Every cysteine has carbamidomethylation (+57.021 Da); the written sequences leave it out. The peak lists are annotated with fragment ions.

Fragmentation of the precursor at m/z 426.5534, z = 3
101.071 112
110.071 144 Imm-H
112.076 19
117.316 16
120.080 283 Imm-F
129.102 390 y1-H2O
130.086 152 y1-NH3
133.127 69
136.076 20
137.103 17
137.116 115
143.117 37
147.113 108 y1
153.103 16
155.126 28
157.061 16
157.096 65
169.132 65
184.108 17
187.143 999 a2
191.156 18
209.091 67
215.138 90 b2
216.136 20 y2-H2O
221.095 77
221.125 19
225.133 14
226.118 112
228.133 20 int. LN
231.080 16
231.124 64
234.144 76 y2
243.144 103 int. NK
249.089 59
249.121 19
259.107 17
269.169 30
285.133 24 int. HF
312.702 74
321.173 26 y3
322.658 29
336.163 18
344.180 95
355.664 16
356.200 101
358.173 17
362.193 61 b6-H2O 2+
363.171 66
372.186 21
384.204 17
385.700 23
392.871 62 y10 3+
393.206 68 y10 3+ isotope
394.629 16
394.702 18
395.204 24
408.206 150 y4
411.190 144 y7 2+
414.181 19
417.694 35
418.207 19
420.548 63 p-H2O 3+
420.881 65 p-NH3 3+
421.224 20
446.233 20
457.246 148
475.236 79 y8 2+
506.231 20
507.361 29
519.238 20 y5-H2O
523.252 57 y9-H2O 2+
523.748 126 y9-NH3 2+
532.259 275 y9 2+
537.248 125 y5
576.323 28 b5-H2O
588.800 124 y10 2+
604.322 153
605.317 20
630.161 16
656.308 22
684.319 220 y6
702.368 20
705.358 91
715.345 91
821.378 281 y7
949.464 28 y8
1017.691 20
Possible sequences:
1. TLNKHFESSSK (0.99)
Modified residues: none
Intensity explained: 65%
Bond coverage: 10 of 10
Protein's organism: Homo sapiens
Measured neutral mass: 1276.638 Da
Order taken from the database: none

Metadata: The sample was prepared from Homo sapiens. Sample conditions: extract: whole proteome; method: triplex SILAC (light/medium/heavy), basic reversed-phase fractionation, Q Exactive; silac mix: light lenalidomide 1 uM, medium lenalidomide 10 uM, heavy DMSO; fraction: 19. The protease used was trypsin. Precursor fragmentation: HCD.